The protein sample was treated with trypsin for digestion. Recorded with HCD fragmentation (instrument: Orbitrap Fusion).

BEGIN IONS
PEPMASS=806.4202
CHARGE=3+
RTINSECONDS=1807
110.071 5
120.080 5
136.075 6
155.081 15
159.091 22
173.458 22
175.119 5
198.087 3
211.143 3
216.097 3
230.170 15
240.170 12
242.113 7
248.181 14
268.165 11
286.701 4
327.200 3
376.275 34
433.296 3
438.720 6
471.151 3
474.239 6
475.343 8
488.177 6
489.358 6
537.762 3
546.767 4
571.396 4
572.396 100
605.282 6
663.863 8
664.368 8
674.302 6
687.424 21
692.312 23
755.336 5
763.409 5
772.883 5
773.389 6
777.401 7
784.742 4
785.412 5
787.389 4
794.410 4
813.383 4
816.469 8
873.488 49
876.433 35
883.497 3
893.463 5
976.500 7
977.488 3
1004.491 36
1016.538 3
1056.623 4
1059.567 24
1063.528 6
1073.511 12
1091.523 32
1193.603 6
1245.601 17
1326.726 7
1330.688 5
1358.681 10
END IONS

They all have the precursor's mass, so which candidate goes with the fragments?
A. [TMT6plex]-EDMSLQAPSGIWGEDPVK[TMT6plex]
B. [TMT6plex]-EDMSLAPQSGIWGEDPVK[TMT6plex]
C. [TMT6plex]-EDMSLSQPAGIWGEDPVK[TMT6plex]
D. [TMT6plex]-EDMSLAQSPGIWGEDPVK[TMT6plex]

D fits best. b and y ions with a match: 14 for A, 14 for B, 14 for C and 18 for D.

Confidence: high
Matched peaks: 155.08 -> int(PG) | 159.09 -> imm(W) | 198.09 -> int(QS-H2O) | 216.10 -> int(QS) | 230.17 -> tag ion | 242.11 -> int(SPG) | 268.17 -> int(PGI) | 286.70 -> y3++ | 376.28 -> y1 | 474.24 -> b2 | 475.34 -> y2 | 488.18 -> int(WGED) | 572.40 -> y3 | 605.28 -> b3 | 663.86 -> y10++ | 664.37 -> y10++ 13C | 674.30 -> b4-H2O | 687.42 -> y4 | 692.31 -> b4 | 787.39 -> b5-H2O | 816.47 -> y5 | 873.49 -> y6 | 876.43 -> b6 | 976.50 -> a7 | 1004.49 -> b7 | 1059.57 -> y7 | 1063.53 -> a8 | 1073.51 -> b8-H2O | 1091.52 -> b8 | 1245.60 -> b10 | 1326.73 -> y10 | 1330.69 -> a11 | 1358.68 -> b11